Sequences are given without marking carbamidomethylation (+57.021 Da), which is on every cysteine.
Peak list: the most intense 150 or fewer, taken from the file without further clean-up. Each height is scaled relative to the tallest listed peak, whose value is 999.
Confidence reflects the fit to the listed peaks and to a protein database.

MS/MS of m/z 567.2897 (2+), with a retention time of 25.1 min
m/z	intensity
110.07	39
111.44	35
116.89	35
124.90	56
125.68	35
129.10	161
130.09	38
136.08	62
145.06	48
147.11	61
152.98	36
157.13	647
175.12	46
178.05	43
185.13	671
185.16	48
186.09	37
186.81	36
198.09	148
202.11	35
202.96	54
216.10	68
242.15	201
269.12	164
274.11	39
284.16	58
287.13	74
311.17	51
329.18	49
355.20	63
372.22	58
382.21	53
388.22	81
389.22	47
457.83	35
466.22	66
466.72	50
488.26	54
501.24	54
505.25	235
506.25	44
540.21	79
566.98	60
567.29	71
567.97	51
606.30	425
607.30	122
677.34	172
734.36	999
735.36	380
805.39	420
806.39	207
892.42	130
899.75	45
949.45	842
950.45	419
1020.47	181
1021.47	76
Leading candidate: LAGSAGATGSWR (confidence 99%)
Monoisotopic mass: 1132.5625 Da
Error: +2.1 ppm
Backbone bonds with an ion: 8 of 11
Precursor neutral mass: 1132.565 Da
Matched peaks: y7 at 734.36 | y10 at 949.45 | b2 at 185.13 | a2 at 157.13 | y5 at 606.30 | y8 at 805.39 | y10 13C at 950.45 | y7 13C at 735.36 | y4 at 505.25 | y8 13C at 806.39 | b3 at 242.15 | y6 at 677.34 | int(AGS-H2O) at 198.09 | y9 at 892.42 | y5 13C at 607.30 | int(AGSA) at 287.13 | int(AGS) at 216.10 | y10-H2O 2+ at 466.22 | b5-H2O at 382.21 | b4-H2O at 311.17 | y10-H2O 2+ 13C at 466.72 | b4 at 329.18 | int(GS) at 145.06 | y1 at 175.12 | y4 13C at 506.25

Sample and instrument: Species: Homo sapiens. Recorded for this sample: strain: HUVEC; material: endothelial cell lysate immunoprecipitate; genotype: p130Cas 15F mutant overexpression; treatment: untreated; time: 0 min; extract: p130Cas IP; method: nanoLC-MS/MS Q Exactive, label-free DDA. Fragmentation: HCD.